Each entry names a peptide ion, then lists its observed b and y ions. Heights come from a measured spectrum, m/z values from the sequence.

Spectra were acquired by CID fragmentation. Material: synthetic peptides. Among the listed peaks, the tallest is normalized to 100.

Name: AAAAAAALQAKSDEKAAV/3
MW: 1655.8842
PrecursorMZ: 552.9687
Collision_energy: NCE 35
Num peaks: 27
214.119 6 b3
285.156 9 b4
356.193 9 b5
424.230 2 y8(2+)
427.230 7 b6
459.748 5 y9(2+)
469.775 6 b11(2+)
498.267 6 b7
513.291 5 b12(2+)
517.298 4 y5
523.777 9 y10(2+)
570.804 2 b13(2+)
580.320 8 y11(2+)
611.351 4 b8
615.838 15 y12(2+)
632.325 2 y6
651.357 59 y13(2+)
686.875 71 y14(2+)
699.373 2 b15(2+)
719.357 9 y7
722.394 43 y15(2+)
734.891 4 b16(2+)
739.410 2 b9
757.912 100 y16(2+)
770.410 15 b17(2+)
793.431 4 y17(2+)
810.447 3 b10

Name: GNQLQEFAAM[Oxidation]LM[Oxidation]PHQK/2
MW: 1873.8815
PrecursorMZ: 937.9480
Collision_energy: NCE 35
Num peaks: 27
300.130 5 b3
412.230 14 y3
413.214 10 b4
509.283 100 y4
656.318 33 y5
670.315 10 b6
731.844 10 y12(2+)
769.403 33 y6
788.387 24 y13(2+)
800.866 14 b14(2+)
817.384 14 b7
852.416 29 y14(2+)
864.895 19 b15(2+)
888.421 19 b8
909.437 5 y15(2+)
916.438 43 y7
959.458 10 b9
987.475 57 y8
1058.512 52 y9
1106.494 14 b10
1205.581 48 y10
1219.578 24 b11
1334.623 38 y11
1366.613 48 b12
1462.682 19 y12
1463.666 14 b13
1600.725 14 b14

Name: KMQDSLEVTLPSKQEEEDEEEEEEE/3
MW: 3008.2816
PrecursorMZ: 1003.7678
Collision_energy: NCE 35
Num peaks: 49
352.176 2 b6(2+)
388.201 7 b3
406.146 2 y3
466.231 1 b8(2+)
503.228 5 b4
516.755 5 b9(2+)
535.188 6 y4
573.297 2 b10(2+)
590.260 1 b5
621.824 2 b11(2+)
664.231 6 y5
665.340 3 b12(2+)
703.344 5 b6
729.387 3 b13(2+)
793.273 17 y6
832.387 12 b7
840.816 4 y13(2+)
857.938 24 b15(2+)
884.332 3 y14(2+)
922.316 42 y7
931.455 24 b8
932.858 90 y15(2+)
986.980 35 b17(2+)
989.400 12 y16(2+)
1032.503 14 b9
1037.343 6 y8
1039.924 6 y17(2+)
1044.494 24 b18(2+)
1089.458 7 y18(2+)
1109.015 43 b19(2+)
1145.587 53 b10
1153.979 3 y19(2+)
1166.385 9 y9
1173.536 55 b20(2+)
1210.522 4 y20(2+)
1238.058 61 b21(2+)
1242.640 1 b11
1254.038 5 y21(2+)
1295.428 10 y10
1302.579 73 b22(2+)
1311.551 3 y22(2+)
1329.672 1 b12
1367.100 100 b23(2+)
1375.580 3 y23(2+)
1424.471 4 y11
1431.621 46 b24(2+)
1552.529 1 y12
1680.624 1 y13
1864.709 6 y15

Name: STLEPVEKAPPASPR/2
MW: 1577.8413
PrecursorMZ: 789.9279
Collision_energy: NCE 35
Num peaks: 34
272.172 4 y2
302.171 1 b3
348.195 3 y7(2+)
359.204 4 y3
412.243 2 y8(2+)
430.241 3 y4
431.214 6 b4
442.740 2 b8(2+)
476.764 3 y9(2+)
478.258 1 b9(2+)
526.298 4 y10(2+)
527.294 8 y5
528.266 4 b5
574.825 70 y11(2+)
610.830 2 b12(2+)
624.346 100 y6
627.335 7 b6
639.346 16 y12(2+)
654.346 1 b13(2+)
695.383 56 y7
746.412 19 y14(2+)
756.377 8 b7
823.478 28 y8
884.472 4 b8
952.521 14 y9
955.509 37 b9
1051.589 5 y10
1052.562 4 b10
1148.642 52 y11
1149.615 24 b11
1220.652 2 b12
1277.685 6 y12
1307.684 7 b13
1404.737 2 b14

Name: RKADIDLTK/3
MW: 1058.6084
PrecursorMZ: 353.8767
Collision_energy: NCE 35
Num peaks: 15
147.113 35 y1
236.137 100 b4(2+)
248.160 20 y2
285.203 25 b2
292.679 35 b5(2+)
295.181 20 y5(2+)
361.245 45 y3
406.735 50 b7(2+)
452.261 5 y8(2+)
457.259 30 b8(2+)
471.267 50 b4
476.271 85 y4
584.352 10 b5
589.356 65 y5
699.378 15 b6